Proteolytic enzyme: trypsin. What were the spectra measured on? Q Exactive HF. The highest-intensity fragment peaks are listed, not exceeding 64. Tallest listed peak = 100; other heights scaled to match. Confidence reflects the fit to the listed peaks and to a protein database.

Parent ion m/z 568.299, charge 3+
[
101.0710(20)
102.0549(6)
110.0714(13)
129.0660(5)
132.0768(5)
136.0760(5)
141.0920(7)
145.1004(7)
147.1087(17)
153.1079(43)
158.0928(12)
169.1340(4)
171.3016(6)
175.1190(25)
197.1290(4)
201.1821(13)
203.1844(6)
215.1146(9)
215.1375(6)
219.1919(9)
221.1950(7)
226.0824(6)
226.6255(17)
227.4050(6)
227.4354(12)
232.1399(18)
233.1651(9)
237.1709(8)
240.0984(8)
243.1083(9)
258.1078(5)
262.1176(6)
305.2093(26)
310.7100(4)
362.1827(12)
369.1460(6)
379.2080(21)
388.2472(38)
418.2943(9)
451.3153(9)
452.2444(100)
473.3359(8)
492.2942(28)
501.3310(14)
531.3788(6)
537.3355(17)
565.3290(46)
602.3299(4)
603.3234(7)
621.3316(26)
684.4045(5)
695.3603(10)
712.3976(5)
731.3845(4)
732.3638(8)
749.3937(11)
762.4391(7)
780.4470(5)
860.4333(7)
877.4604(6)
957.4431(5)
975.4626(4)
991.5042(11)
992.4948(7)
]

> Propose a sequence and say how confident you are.
(itraq8)-M(ox)LFNQQELFGR
ID confidence: 99%

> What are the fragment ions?
452.2444 -> b1, 565.3290 -> b2, 492.2942 -> y4, 621.3316 -> y5, 305.2093 -> whole tag, 175.1190 -> y1, 379.2080 -> y3, 101.0710 -> imm Q, 232.1399 -> y2, 537.3355 -> a2, 501.3310 -> b2-CH4SO, 158.0928 -> y1-NH3, 362.1827 -> y3-NH3, 749.3937 -> y6, 991.5042 -> y8, 215.1146 -> y2-NH3, 243.1083 -> int. NQ, 732.3638 -> y6-NH3, 240.0984 -> int. QE-H2O, 860.4333 -> y7-NH3, 603.3234 -> y5-H2O, 762.4391 -> b4-CH4SO, 102.0549 -> imm E, 877.4604 -> y7, 262.1176 -> int. FN, 684.4045 -> a3, 712.3976 -> b3, 258.1078 -> int. QE, 731.3845 -> y6-H2O

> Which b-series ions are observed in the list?
b1, b2 and b3.